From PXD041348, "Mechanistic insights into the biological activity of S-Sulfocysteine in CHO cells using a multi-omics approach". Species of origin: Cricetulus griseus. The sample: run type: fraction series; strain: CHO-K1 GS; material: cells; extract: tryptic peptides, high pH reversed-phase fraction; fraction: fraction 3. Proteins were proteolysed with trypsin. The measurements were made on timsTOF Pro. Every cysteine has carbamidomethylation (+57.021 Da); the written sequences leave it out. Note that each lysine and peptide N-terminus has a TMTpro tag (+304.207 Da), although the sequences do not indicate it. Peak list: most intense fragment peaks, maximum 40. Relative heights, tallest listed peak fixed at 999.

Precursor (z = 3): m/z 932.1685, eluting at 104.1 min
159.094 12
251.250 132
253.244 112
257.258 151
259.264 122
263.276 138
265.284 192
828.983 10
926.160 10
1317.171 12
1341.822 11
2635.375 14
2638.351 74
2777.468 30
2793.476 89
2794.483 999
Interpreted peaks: precursor 2794.483, imm. W 159.094, y6 1341.822, y8(2+) 828.983, precursor-18(3+) 926.160
Matches:
1. DNFGGGNTAWEEEKLSK: about even